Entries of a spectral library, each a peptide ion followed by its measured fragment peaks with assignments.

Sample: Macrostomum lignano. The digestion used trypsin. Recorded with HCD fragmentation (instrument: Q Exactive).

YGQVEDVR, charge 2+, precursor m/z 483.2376
101.071 = 23 "imm. Q"
102.055 = 2 "imm. E"
115.021 = 1
119.049 = 6
120.081 = 1
129.066 = 1
129.102 = 2
136.076 = 100 "imm. Y"
142.032 = 1
143.118 = 2
144.048 = 1
147.044 = 3
148.076 = 5
158.092 = 3 "y(1)-17"
160.043 = 2
169.061 = 2
175.119 = 14 "y(1)"
176.020 = 1
178.053 = 16
182.129 = 2
183.113 = 7
186.087 = 6 "internal GQ"
193.097 = 7 "a(2)"
196.946 = 4
200.139 = 2
204.065 = 1
210.025 = 3
211.108 = 2
221.092 = 10 "b(2)"
238.118 = 5
240.134 = 2
242.933 = 3
245.076 = 1 "internal ED"
257.160 = 3 "y(2)-17"
269.944 = 5
274.187 = 67 "y(2)"
285.155 = 1 "internal GQV"
287.955 = 5
321.155 = 2 "a(3)"
332.124 = 1 "b(3)-17"
344.145 = 2 "internal VED"
349.150 = 9 "b(3)"
364.190 = 5 "y(6)-18^2"
372.187 = 1 "y(3)-17"
389.214 = 7 "y(3)"
454.193 = 3
500.246 = 2 "y(4)-18"
518.257 = 12 "y(4)"
617.325 = 19 "y(5)"
727.371 = 2 "y(6)-18"
728.356 = 4 "y(6)-17"
745.383 = 6 "y(6)"
767.366 = 2
785.378 = 5 "y(7)-17"
802.404 = 26 "y(7)"
Estimated confidence: 99%

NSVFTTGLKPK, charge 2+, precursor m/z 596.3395
101.071 = 8
102.055 = 8
110.071 = 13
115.050 = 7
120.081 = 42 "imm. F"
127.087 = 17
129.066 = 14
129.102 = 100 "y(1)-18"
130.086 = 7 "y(1)-17"
136.076 = 6
141.102 = 9
147.113 = 13 "y(1)"
155.081 = 10
157.061 = 18
159.113 = 12 "internal SV-28"
160.042 = 5
169.097 = 8 "internal SV-18"
173.092 = 6
174.087 = 43 "a(2)"
175.119 = 11
178.053 = 25
184.072 = 23 "b(2)-18"
186.124 = 12
187.107 = 10 "internal SV"
197.092 = 57
202.082 = 70 "b(2)"
210.025 = 11
215.139 = 7
219.149 = 11 "internal VF-28"
221.128 = 5 "internal FT-28"
224.103 = 9
226.155 = 15 "y(2)-18"
242.113 = 7 "internal TTG-18"
242.186 = 10 "internal LK"
244.165 = 40 "y(2)"
247.144 = 7 "internal VF"
249.123 = 8 "internal FT"
254.113 = 16
255.145 = 10
256.129 = 6
260.124 = 8 "internal TTG"
265.129 = 13
266.113 = 9
272.160 = 6 "internal TGL"
273.155 = 9 "a(3)"
283.140 = 48 "b(3)-18"
284.124 = 13 "b(3)-17"
301.150 = 56 "b(3)"
345.213 = 12
372.260 = 20 "y(3)"
373.207 = 13 "internal TTGL"
407.191 = 8 "internal FTTG"
492.281 = 14
502.265 = 10
520.276 = 13
542.366 = 13 "y(5)"
571.294 = 7
601.331 = 6
643.413 = 21 "y(6)"
648.370 = 5
744.460 = 40 "y(7)"
873.518 = 6 "y(8)-18"
891.529 = 65 "y(8)"
990.599 = 12 "y(9)"
Estimated confidence: 99%